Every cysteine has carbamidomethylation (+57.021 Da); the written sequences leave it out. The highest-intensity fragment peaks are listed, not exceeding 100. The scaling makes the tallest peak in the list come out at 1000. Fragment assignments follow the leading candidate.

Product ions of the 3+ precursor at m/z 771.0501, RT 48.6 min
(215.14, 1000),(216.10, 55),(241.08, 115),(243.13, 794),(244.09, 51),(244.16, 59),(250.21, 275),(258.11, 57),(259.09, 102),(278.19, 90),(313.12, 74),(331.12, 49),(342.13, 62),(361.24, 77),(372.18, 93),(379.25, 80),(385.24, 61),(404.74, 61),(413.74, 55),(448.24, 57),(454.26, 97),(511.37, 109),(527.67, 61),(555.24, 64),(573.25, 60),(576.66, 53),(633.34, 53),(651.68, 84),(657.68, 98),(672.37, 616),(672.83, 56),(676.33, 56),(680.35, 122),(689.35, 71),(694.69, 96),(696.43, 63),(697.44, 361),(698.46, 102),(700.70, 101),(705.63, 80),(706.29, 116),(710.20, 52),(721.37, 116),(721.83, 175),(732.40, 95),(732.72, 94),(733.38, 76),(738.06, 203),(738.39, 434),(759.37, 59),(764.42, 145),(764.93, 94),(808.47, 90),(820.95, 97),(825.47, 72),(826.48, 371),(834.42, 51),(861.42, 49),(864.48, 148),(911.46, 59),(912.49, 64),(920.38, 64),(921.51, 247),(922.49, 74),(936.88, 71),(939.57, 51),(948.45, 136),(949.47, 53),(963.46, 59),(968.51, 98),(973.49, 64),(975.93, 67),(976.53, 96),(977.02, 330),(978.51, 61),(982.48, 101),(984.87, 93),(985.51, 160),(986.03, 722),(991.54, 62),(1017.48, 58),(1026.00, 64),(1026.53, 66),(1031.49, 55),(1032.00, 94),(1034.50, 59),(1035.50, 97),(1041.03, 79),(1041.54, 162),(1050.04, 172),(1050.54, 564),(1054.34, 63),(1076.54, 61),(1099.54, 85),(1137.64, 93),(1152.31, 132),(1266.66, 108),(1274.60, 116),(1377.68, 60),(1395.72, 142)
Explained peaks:
* 250.21 = y2
* 379.25 = y3
* 511.37 = y4
* 697.44 = y6
* 826.48 = y7
* 413.74 = y7^2
* 939.57 = y8
* 1099.54 = y18^2
* 243.13 = b2
* 372.18 = b3
* 573.25 = b5
* 1076.54 = b9
* 361.24 = y3-18
* 808.47 = y7-18
* 404.74 = y7-18^2
* 1137.64 = y10-98
* 1266.66 = y11-98
* 1395.72 = y12-98
* 764.42 = y13-98^2
* 820.95 = y14-98^2
* 861.42 = y14-17^2
* 864.48 = y15-98^2
* 921.51 = y16-98^2
* 986.03 = y17-98^2
* 1026.00 = y17-18^2
* 1050.54 = y18-98^2
* 555.24 = b5-18
* 1274.60 = b11-98
* 982.48 = b17-98^2
* 1032.00 = b18-98^2
* 215.14 = a2
* 738.39 = precursor-98^3
* 216.10 = internal EN-28
* 241.08 = internal EE-18
* 244.09 = internal EN
* 259.09 = internal EE
* 313.12 = internal ENS-18
* 331.12 = internal ENS
* 448.24 = internal EGEK[Label:2H(4)]
Ranking:
  IEENSLK[Label:2H(4)]EEES[Phospho]IEGEK[Label:2H(4)]EVK[Label:2H(4)] [99%]
Modified residues: a SILAC label on K7, phosphorylation on S11, a SILAC label on K16 and a SILAC label on K19 | Formula: C93H144[2H]12N23O42P | Calculated mass: 2310.1269 Da | Mass error: +0.7 ppm | Bond coverage: 11 of 18 | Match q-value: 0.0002 | Taxon: Homo sapiens | Order taken from the database: N4-S5, L6-E9, E10-S11, G14-E15, V18-K19

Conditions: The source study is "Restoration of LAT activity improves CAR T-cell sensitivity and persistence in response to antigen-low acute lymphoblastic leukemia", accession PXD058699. Species sampled: Homo sapiens. Sample conditions: strain: Jurkat (CD22BBz CAR clone) co-incubated with NALM6; material: cells; time: 15 min co-incubation; extract: phosphopeptides (TiO2 and Fe-NTA enrichment); fraction: high pH fraction 6. The sample was digested using trypsin. Acquisition details: instrument Q Exactive HF-X, fragmentation HCD.